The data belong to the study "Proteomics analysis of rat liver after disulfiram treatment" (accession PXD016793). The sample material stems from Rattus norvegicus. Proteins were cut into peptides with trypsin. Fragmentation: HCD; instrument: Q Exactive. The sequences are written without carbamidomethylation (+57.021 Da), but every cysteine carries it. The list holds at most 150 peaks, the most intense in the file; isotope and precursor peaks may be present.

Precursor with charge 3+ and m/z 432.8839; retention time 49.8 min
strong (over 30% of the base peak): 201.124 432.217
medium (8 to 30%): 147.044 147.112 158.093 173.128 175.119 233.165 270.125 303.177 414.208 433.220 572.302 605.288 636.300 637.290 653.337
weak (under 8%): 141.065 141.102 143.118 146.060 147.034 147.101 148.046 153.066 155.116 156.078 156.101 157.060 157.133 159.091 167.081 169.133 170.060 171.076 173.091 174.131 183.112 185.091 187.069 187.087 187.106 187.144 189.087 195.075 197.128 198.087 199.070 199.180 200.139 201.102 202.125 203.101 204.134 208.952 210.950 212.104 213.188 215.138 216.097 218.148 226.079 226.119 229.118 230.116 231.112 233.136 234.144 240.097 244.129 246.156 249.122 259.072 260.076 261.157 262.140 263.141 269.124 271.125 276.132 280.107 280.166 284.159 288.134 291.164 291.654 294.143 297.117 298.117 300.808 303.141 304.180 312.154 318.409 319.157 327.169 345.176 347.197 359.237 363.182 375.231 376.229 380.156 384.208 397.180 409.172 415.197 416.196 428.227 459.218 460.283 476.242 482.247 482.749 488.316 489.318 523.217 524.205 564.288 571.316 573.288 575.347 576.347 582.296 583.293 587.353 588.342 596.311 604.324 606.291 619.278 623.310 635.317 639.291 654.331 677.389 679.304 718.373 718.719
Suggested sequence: EWQSLAGPHGSK
Estimated probability: 0.90
Theoretical neutral mass: 1295.6258 Da
Error: +3.1 ppm
Explained intensity: 12%
Protein: Peroxisomal bifunctional enzyme (Ehhadh, P07896)
Protein positions: 710-721
Protein's organism: Rattus norvegicus
Neutral mass: 1295.630 Da
Matched peaks: y7-NH3 (636.300) | y7 (653.337) | y1 (147.112) | y6 (582.296) | b2-H2O (298.117) | Imm-W (159.091) | a2 (288.134) | y7++ (327.169) | y2 (234.144) | y3 (291.164) | y4 (428.227) | y6++ (291.654) | y6-H2O (564.288) | y10-H2O++ (482.247) | y7-H2O (635.317) | y10-H2O++ iso1 (482.749)